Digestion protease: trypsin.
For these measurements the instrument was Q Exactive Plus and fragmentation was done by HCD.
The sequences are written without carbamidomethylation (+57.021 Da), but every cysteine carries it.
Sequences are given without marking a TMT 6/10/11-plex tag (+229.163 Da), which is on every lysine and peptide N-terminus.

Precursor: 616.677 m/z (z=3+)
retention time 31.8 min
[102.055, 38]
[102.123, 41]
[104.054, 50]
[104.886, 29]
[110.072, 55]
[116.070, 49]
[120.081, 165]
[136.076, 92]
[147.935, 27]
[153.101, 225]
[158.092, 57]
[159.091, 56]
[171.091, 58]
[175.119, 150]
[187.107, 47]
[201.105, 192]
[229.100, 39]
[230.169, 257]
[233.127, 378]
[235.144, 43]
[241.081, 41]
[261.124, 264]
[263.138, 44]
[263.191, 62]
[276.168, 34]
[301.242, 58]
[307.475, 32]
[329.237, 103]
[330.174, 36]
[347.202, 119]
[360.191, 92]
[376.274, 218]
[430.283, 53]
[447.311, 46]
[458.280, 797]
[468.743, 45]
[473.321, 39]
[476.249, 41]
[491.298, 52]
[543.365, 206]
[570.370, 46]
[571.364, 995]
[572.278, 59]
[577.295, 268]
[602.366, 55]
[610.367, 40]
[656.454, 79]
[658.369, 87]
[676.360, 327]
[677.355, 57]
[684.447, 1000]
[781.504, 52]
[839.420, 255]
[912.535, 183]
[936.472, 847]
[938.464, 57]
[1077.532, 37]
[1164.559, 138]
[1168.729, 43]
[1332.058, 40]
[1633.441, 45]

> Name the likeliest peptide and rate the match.
VEIIPMPYVTEATR
Reliability: 0.99

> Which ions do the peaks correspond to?
b4 684.447, b3 571.364, y8 936.472, b2 458.280, PY-28 internal 233.127, y6 676.360, y5 577.295, PY internal 261.124, tag ion 230.169, y7 839.420, a3 543.365, PM-28 internal 201.105, b6 912.535, y1 175.119, y10 1164.559, y3 347.202, b1 329.237, imm(Y) 136.076, PYV internal 360.191, a4 656.454, a1 301.242, y1-17 158.092, a2 430.283, b5 781.504, imm(M) 104.054, y8^2 468.743, YV internal 263.138, YV-28 internal 235.144, y4 476.249, PM internal 229.100, imm(E) 102.055, y3-17 330.174, y2 276.168

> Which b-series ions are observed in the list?
b1, b2, b3, b4, b5 and b6.

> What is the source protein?
Hexosyltransferase (CHPF2, A0A1L1RW56), residues 478 to 491.